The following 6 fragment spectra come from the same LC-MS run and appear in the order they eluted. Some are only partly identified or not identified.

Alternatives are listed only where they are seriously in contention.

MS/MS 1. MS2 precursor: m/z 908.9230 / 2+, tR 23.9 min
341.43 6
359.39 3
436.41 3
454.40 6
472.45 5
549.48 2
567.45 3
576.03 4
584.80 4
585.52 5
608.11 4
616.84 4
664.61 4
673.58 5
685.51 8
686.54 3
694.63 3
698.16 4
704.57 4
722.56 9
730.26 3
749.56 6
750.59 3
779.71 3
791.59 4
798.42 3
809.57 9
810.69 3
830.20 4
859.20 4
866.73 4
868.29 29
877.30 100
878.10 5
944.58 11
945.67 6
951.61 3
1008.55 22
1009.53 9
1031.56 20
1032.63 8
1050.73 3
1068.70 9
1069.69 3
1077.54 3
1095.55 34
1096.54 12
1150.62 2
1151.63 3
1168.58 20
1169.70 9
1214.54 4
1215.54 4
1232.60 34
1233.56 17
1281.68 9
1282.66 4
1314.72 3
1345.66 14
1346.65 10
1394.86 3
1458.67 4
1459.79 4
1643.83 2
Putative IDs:
#1 SATVILHSGSDM(ox)VQAER [almost certain]
Interpreted peaks: 1232.60: y11, 1095.55: y10, 1008.55: y9, 1233.56: y11 13C, 1345.66: y12, 1096.54: y10 13C, 1346.65: y12 13C, 1068.70: b11, 1009.53: y9 13C, 722.56: b7, 809.57: b8, 749.56: y6, 341.43: b4-H2O, 454.40: b5-H2O, 673.58: y12 2+, 472.45: b5, 585.52: b6, 704.57: b7-H2O, 616.84: y11 2+, 1214.54: y11-H2O, 1215.54: y11-H2O 13C, 791.59: b8-H2O, 830.20: y15 2+, 1069.69: b11 13C, 779.71: y14 2+, 810.69: b8 13C, 1050.73: b11-H2O, 1314.72: b13, 1077.54: y10-H2O, 694.63: a7, 567.45: b6-H2O, 359.39: b4, 951.61: y8, 750.59: y6 13C

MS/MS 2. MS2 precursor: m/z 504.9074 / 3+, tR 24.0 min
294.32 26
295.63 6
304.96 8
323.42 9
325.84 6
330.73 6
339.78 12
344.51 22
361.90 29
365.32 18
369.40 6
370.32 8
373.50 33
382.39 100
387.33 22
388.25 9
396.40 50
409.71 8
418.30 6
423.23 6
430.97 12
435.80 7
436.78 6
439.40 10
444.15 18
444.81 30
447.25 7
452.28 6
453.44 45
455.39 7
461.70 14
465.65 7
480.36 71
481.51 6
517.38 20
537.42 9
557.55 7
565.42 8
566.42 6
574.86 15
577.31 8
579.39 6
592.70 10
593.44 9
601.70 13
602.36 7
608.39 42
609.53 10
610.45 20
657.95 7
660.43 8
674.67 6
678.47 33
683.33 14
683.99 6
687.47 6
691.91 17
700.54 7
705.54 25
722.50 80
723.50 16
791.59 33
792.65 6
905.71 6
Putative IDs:
#1 LGH(cam)PDTLNQGEFK [about even]
#2 (cam)-LGHPDTLNQGEFK [less likely]
The peaks do not settle the modification site.
Interpreted peaks, taking the likeliest candidate: 722.50: y6, 480.36: y4, 396.40: b7 2+, 453.44: b8 2+, 608.39: y5, 678.47: b6, 791.59: b7, 361.90: y6 2+, 294.32: y2, 387.33: b7-H2O 2+, 610.45: b11 2+, 517.38: b9 2+ or y9-H2O 2+, 365.32: b3, 723.50: y6 13C, 574.86: y10 2+, 339.78: b6 2+, 609.53: y5 13C, 660.43: b6-H2O, 577.31: b5, 700.54: y12 2+, 481.51: y4 13C, 905.71: b8, 683.99: b12 2+, 792.65: b7 13C, 418.30: y7 2+

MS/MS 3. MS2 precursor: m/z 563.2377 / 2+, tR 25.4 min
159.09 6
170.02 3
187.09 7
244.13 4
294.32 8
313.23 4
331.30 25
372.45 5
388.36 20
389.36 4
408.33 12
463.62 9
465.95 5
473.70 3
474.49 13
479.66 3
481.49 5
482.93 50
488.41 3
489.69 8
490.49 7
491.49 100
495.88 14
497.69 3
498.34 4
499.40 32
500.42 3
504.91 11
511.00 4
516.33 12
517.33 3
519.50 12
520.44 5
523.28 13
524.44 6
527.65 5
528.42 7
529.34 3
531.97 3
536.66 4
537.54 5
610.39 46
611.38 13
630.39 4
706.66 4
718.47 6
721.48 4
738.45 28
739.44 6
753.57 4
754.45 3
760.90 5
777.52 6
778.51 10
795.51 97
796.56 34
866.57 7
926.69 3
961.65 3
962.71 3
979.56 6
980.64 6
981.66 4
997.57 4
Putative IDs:
#1 SGWGQSDNFK [almost certain]
Interpreted peaks: 491.49: y8 2+, 795.51: y7, 610.39: y5, 796.56: y7 13C, 738.45: y6, 331.30: b3, 388.36: b4, 611.38: y5 13C, 523.28: y4, 516.33: b5, 408.33: y3, 778.51: y7-NH3, 294.32: y2, 739.44: y6 13C, 718.47: b7, 524.44: y4 13C, 777.52: y7-H2O, 979.56: b9, 721.48: y6-NH3, 389.36: b4 13C, 498.34: b5-H2O, 313.23: b3-H2O, 517.33: b5 13C

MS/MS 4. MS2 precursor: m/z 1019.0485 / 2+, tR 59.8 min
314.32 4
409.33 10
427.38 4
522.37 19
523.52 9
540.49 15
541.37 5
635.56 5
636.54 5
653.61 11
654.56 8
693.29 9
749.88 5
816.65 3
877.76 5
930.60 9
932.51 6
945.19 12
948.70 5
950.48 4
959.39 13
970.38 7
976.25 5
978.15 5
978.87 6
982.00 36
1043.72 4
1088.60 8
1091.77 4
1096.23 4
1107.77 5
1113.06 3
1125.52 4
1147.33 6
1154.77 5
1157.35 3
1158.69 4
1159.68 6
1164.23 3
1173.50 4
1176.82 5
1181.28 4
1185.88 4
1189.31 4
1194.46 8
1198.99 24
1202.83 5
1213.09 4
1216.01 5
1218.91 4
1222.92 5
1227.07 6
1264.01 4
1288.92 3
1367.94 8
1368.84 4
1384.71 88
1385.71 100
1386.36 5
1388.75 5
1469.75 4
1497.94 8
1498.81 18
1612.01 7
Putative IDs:
#1 SLLILLPEDINGLEQLEK [highly likely]
Interpreted peaks: 1384.71: y12, 522.37: b5-H2O or y9 2+, 540.49: b5, 653.61: b6, 409.33: b4-H2O, 930.60: y8, 693.29: y12 2+, 1497.94: y13, 541.37: b5 13C, 1107.77: b10, 635.56: b6-H2O, 427.38: b4, 314.32: b3, 1158.69: y10, 1043.72: y9, 816.65: y7

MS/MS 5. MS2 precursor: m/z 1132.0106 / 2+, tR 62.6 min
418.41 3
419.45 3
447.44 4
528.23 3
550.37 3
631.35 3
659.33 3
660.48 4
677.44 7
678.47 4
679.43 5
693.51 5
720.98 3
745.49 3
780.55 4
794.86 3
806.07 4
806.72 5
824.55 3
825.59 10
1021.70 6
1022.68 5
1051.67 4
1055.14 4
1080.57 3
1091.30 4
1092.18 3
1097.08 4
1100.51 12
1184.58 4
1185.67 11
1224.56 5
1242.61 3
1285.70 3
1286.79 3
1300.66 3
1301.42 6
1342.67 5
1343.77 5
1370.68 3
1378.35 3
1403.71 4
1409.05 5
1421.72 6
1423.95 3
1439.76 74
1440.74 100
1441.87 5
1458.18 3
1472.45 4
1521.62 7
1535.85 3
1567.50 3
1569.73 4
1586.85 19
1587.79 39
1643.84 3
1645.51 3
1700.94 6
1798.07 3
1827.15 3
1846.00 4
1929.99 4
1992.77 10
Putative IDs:
#1 SDVFDIFPGTYQTLEMFPR [almost certain]
Interpreted peaks: 1439.76: y12, 1586.85: y13, 677.44: b6, 1021.70: y8, 1421.72: y12-H2O, 679.43: y5, 1224.56: b11-H2O, 1184.58: y9, 678.47: b6 13C, 1569.73: y13-NH3, 1051.67: a10, 824.55: b7, 1286.79: y10 13C, 1285.70: y10, 550.37: y4, 1370.68: b12, 419.45: y3, 1242.61: b11, 659.33: b6-H2O

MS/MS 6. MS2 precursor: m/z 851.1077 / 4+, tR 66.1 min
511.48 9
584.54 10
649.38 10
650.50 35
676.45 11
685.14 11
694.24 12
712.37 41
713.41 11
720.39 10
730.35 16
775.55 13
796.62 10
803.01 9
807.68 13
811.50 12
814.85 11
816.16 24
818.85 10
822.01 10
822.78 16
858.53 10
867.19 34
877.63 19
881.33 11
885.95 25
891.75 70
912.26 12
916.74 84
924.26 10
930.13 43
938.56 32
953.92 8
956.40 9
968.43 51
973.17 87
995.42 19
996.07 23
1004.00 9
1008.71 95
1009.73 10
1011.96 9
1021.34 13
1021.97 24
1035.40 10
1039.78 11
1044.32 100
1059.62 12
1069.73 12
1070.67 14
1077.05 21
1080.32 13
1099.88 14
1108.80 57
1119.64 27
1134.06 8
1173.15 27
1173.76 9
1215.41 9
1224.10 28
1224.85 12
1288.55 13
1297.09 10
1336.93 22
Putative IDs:
#1 QPNC(cam)DDPETEEAALVAIDYINQNLPWGYK with a calcium ion in place of two protons (+37.947 Da) (unlocalised) [about even]
Interpreted peaks: 1044.32: y18 2+, 1008.71: y17 2+, 973.17: y16 2+, 916.74: y15 2+, 1108.80: y19 2+, 712.37: b6-H2O, 650.50: y5, 867.19: y14 2+, 1119.64: y9, 1173.15: y20 2+, 1336.93: y23 2+, 877.63: y7, 730.35: b6, 1288.55: y22 2+, 713.41: b6-H2O 13C, 956.40: b8, 1004.00: b18 2+

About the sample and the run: The specimen is from Homo sapiens. Sample details: material: cerebrospinal fluid; clinical group: pneumococcal meningitis; time: hospital admission, before antibiotics. Digestion enzyme: trypsin. Peptides were fragmented with CID and the spectra were recorded on LTQ Orbitrap. MS2 resolution: low (0.5 m/z tolerance).